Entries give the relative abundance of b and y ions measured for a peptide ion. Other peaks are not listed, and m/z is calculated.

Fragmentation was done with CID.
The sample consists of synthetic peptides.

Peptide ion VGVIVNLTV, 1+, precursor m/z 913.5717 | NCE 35
369.250	13	b4
446.261	6	y4
468.318	24	b5
545.329	13	y5
582.361	25	b6
658.413	9	y6
695.445	100	b7
757.482	3	y7
796.493	62	b8
814.503	4	y8

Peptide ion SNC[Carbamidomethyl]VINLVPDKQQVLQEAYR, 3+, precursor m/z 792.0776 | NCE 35
338.182	2	y2
362.113	4	b3
409.219	3	y3
439.740	2	y7++
461.181	4	b4
538.262	6	y4
574.265	3	b5
631.846	3	y10++
666.321	10	y5
684.851	2	b12++
688.308	2	b6
689.360	2	y11++
737.886	100	y12++
748.880	9	b13++
779.405	21	y6
801.392	4	b7
843.962	10	y14++
854.956	6	b15++
878.473	10	y7
900.461	29	b8
918.985	1	b16++
957.526	34	y16++
983.507	3	b17++
1006.532	11	y8
1019.025	2	b18++
1087.075	13	y18++
1100.557	3	b19++
1134.590	3	y9

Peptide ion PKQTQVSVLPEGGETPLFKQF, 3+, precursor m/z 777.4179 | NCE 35
294.145	4	y2
390.226	5	y6++
422.240	15	y3
434.748	3	b8++
440.750	1	y7++
455.261	2	b4
491.290	11	b9++
533.782	1	y9++
539.816	1	b10++
562.293	2	y10++
569.308	15	y4
583.320	8	b5
604.338	7	b11++
626.814	3	y11++
632.848	5	b12++
661.359	4	b13++
675.340	100	y12++
682.388	17	b6
725.880	13	b14++
731.882	25	y13++
769.420	5	b7
781.417	2	y14++
824.931	7	y15++
868.489	18	b8
874.467	5	y16++
880.493	10	y7
881.473	23	b17++
938.496	3	y17++
955.007	32	b18++
981.573	62	b9
1009.535	7	y8
1019.054	74	b19++
1053.049	2	y19++
1066.557	6	y9
1083.084	15	b20++
1123.578	6	y10
1207.668	3	b11
1252.621	3	y11
1349.674	21	y12
1462.758	2	y13
1551.801	2	b15

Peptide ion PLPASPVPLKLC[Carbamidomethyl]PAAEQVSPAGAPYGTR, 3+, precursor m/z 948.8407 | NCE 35
333.188	2	y3
379.234	3	b4
445.230	3	y9++
466.266	7	b5
488.746	4	y10++
593.304	27	y5
637.370	2	b12++
662.387	17	b7
664.341	6	y6
666.831	1	y13++
702.349	2	y14++
721.363	14	y7
756.934	4	b15++
786.394	11	y16++
792.400	5	y8
821.455	11	b16++
866.410	5	y17++
885.485	27	b17++
889.453	90	y9
922.952	3	y18++
935.019	38	b18++
976.485	100	y10
978.535	44	b19++
986.999	2	y19++
1000.619	2	b10
1027.061	1	b20++
1043.541	1	y20++
1062.580	6	b21++
1075.553	26	y11
1091.090	4	b22++
1092.068	22	y21++
1113.703	4	b11
1126.609	20	b23++
1141.602	2	y22++
1175.135	1	b24++
1190.128	68	y23++
1203.612	11	y12
1233.644	20	y24++
1256.667	3	b25++
1269.163	5	y25++
1273.734	7	b12
1317.689	54	y26++
1332.654	7	y13
1335.702	2	b27++
1403.691	6	y14
1441.824	2	b14
1512.861	2	b15
1571.781	3	y16
1641.903	2	b16

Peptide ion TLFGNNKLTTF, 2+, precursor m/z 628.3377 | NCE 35
215.139	11	b2
267.134	30	y2
362.207	6	b3
368.182	7	y3
419.229	2	b4
444.751	2	b8++
481.266	4	y4
495.274	2	b9++
521.272	100	y9++
533.272	2	b5
545.798	20	b10++
577.814	2	y10++
609.361	7	y5
647.315	2	b6
723.404	5	y6
775.410	9	b7
837.446	6	y7
888.494	27	b8
894.468	27	y8
989.541	54	b9
1041.536	45	y9
1090.589	9	b10

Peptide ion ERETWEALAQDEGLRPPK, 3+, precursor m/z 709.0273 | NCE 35
244.166	6	y2
249.163	1	y4++
258.624	6	b4++
286.151	3	b2
334.216	6	y6++
341.218	29	y3
398.737	12	y7++
415.194	4	b3
416.185	4	b6++
451.704	4	b7++
456.251	13	y8++
497.319	18	y4
508.246	10	b8++
516.241	10	b4
520.280	13	y9++
543.764	15	b9++
555.799	15	y10++
607.794	9	b10++
610.404	19	y5
612.341	22	y11++
647.859	22	y12++
665.307	32	b11++
667.425	53	y6
702.321	16	b5
729.828	4	b12++
758.339	10	b13++
796.468	25	y7
805.420	16	y14++
831.363	21	b6
855.944	10	y15++
892.932	100	b15++
902.400	34	b7
911.495	43	y8
920.465	13	y16++
941.458	10	b16++
989.984	10	b17++
998.516	10	y17++
1015.484	19	b8
1039.553	18	y9
1086.521	18	b9
1110.590	16	y10
1214.580	6	b10
1329.607	9	b11

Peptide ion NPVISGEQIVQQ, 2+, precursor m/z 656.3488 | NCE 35
212.103	2	b2
275.135	27	y2
311.171	10	b3
374.203	15	y3
424.255	16	b4
487.287	6	y4
511.287	4	b5
568.309	2	b6
615.346	6	y5
697.352	8	b7
801.410	5	y7
825.410	11	b8
888.442	30	y8
938.494	47	b9
1001.526	10	y9
1037.563	100	b10
1165.621	50	b11

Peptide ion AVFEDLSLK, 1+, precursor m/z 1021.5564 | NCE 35
318.181	4	b3
347.229	45	y3
447.224	11	b4
460.313	100	y4
562.251	44	b5
575.340	75	y5
675.335	45	b6
704.383	32	y6
762.367	55	b7
851.451	94	y7
875.451	21	b8
950.519	6	y8

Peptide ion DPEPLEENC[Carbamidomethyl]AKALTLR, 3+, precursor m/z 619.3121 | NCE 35
213.087	2	b2
342.130	10	b3
466.771	2	y8++
523.792	4	y9++
573.372	1	y5
588.314	8	y10++
652.835	7	y11++
709.377	4	y12++
757.903	100	y13++
822.425	7	y14++

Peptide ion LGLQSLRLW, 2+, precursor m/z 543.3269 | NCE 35
171.113	3	b2
205.097	45	y1
284.197	14	b3
318.181	32	y2
384.740	9	b7++
401.732	14	y6++
412.255	19	b4
441.282	24	b8++
458.274	32	y7++
474.282	43	y3
486.785	5	y8++
499.287	9	b5
587.366	32	y4
612.372	9	b6
674.398	100	y5
768.473	46	b7
802.457	63	y6
881.557	66	b8
915.541	5	y7
972.562	14	y8

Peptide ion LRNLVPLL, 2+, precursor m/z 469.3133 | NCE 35
342.239	94	y3
347.224	5	b6++
384.235	2	b3
403.766	19	b7++
441.307	3	y4
497.319	2	b4
596.388	100	b5
806.525	7	b7

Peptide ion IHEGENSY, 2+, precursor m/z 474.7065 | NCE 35
182.081	55	y1
251.150	14	b2
269.113	27	y2
380.193	5	b3
383.156	9	y3
384.170	20	b7++
566.257	18	b5
680.300	39	b6
698.263	5	y6
767.332	100	b7

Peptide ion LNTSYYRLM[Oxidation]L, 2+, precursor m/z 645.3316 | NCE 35
228.134	23	b2
279.137	15	y2
329.182	17	b3
392.221	15	y3
416.214	5	b4
437.728	3	y6++
506.267	1	b8++
531.768	17	y8++
548.323	51	y4
579.277	80	b5
588.790	14	y9++
711.386	100	y5
742.341	6	b6
874.449	66	y6
898.442	30	b7
961.481	65	y7
1011.526	33	b8
1062.529	85	y8
1158.561	2	b9
1176.572	3	y9